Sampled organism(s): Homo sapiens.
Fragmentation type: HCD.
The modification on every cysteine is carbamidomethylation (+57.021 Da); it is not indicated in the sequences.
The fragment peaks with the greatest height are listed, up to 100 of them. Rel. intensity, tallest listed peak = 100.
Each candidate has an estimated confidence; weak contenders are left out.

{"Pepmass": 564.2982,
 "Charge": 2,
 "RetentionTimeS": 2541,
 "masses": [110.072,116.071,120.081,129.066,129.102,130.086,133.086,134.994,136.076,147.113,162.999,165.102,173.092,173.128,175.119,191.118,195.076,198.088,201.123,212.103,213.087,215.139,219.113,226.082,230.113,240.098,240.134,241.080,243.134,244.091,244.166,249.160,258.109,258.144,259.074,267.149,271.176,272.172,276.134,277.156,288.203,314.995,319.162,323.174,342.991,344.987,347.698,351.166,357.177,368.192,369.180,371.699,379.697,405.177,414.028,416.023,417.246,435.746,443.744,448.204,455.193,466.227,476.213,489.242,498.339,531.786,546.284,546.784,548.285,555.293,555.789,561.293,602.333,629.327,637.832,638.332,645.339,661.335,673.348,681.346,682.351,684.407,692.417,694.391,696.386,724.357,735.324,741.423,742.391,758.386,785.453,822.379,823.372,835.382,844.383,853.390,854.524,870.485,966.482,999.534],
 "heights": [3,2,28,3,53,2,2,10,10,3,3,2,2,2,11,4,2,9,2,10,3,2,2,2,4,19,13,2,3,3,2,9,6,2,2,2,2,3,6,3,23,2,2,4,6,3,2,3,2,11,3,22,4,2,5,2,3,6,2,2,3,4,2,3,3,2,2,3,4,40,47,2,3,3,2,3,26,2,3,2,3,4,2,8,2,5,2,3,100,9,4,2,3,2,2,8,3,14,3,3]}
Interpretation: QEKPPMEIR
Certainty: secure
PTMs: none; Monoisotopic mass: 1126.5805 Da; Error: +1.2 ppm; Matched intensity: 54%
Peaks accounted for: 175.119 y1, 288.203 y2, 417.246 y3, 548.285 y4, 645.339 y5, 323.174 y5(2+), 742.391 y6, 371.699 y6(2+), 870.485 y7, 435.746 y7(2+), 999.534 y8, 258.109 b2, 271.176 y2-NH3, 240.098 b2-H2O, 241.080 b2-NH3, 368.192 b3-H2O, 369.180 b3-NH3, 466.227 b4-NH3, 822.379 b7-H2O, 823.372 b7-NH3, 230.113 a2, 555.293 parent-H2O(2+), 555.789 parent-NH3(2+), 215.139 EI-CO internal, 240.134 EK-H2O internal, 243.134 EI internal, 258.144 EK internal, 455.193 PPME internal